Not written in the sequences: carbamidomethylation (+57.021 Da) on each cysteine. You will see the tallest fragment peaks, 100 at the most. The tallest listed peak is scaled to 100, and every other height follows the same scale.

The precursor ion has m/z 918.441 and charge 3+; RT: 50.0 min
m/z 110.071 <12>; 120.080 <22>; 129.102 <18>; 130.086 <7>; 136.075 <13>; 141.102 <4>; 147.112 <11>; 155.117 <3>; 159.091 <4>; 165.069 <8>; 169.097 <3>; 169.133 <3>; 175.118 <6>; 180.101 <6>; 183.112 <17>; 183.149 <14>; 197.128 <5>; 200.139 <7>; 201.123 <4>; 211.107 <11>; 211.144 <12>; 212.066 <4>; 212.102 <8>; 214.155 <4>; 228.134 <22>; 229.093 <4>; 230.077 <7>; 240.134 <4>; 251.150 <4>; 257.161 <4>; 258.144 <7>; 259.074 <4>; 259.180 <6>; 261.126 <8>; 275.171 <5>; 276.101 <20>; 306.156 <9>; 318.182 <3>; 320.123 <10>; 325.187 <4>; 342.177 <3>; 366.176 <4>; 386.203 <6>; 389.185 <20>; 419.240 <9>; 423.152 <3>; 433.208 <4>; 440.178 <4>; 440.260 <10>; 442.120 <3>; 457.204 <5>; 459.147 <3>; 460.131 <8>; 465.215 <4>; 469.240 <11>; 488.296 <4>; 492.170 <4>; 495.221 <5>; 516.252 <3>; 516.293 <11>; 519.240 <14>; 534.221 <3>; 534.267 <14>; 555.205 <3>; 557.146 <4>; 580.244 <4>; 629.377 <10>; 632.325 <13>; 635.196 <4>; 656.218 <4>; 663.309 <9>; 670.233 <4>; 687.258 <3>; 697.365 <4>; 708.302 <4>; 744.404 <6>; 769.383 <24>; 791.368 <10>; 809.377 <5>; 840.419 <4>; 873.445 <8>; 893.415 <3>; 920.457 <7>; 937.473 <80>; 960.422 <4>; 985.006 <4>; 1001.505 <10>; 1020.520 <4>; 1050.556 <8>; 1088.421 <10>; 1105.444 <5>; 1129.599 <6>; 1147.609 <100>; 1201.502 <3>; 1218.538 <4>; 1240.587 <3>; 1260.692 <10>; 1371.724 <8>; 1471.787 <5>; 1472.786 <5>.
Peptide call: LNNDDDVDGFIM[+15.9949]QLPLPAHIDEQK
Probability: 0.99
Modifications: oxidation on M12; Formula: C119H185N31O42S; Matched intensity: 74%; Source protein: Bifunctional protein FolD (folD, A0A0S3UI34); Location: 86-109; Order not fixed by the main ion series: L1-N2, V7-F10, I11-Q13, D21-E22
Labelled peaks: 147.112 -> y1 +K; 275.171 -> y2 +Q; 519.240 -> y4 +DE; 632.325 -> y5 +I; 769.383 -> y6 +H; 840.419 -> y7 +A; 937.473 -> y8 +P; 469.240 -> y8^2; 1050.556 -> y9 +L; 1147.609 -> y10 +P; 1260.692 -> y11 +L; 228.134 -> b2 +LN; 342.177 -> b3 +N; 457.204 -> b4 +D; 687.258 -> b6 +DD; 1105.444 -> b10; 129.102 -> y1-H2O; 130.086 -> y1-NH3; 257.161 -> y2-H2O; 258.144 -> y2-NH3; 386.203 -> y3-H2O; 1129.599 -> y10-H2O; 1371.724 -> y12-NH3; 1471.787 -> y13-CH4SO; 211.107 -> b2-NH3; 440.178 -> b4-NH3; 555.205 -> b5-NH3; 670.233 -> b6-NH3; 1088.421 -> b10-NH3; 1201.502 -> b11-NH3; 200.139 -> a2; 141.102 -> int(PA-CO); 169.097 -> int(PA); 183.149 -> int(LP-CO); 211.144 -> int(LP); 229.093 -> int(NN); 230.077 -> int(ND); 251.150 -> int(HI); 261.126 -> int(IM[+15.9949]); 276.101 -> int(M[+15.9949]Q); 306.156 -> int(PAH); 318.182 -> int(GFI); 320.123 -> int(DGF); 366.176 -> int(HID); 389.185 -> int(IM[+15.9949]Q); 419.240 -> int(LPAH); 433.208 -> int(DGFI); 459.147 -> int(NNDD); 460.131 -> int(NDDD); 465.215 -> int(GFIM[+15.9949]); 495.221 -> int(HIDE); 516.293 -> int(PLPAH); 534.267 -> int(PAHID); 629.377 -> int(PLPAHI); 663.309 -> int(PAHIDE); 110.071 -> imm H; 120.080 -> imm F; 1472.786 -> y13-CH4SO 13C

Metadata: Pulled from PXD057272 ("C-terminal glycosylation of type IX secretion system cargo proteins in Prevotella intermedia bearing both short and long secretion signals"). Sample organism: Prevotella intermedia ATCC 25611 = DSM 20706. Sample conditions: strain: ATCC 25611; medium: brain-heart infusion and tryptic soy broth with hemin, vitamin K and cysteine; time: 24 h growth. Proteolysis was carried out with trypsin. Analysis was carried out on Orbitrap Fusion Lumos.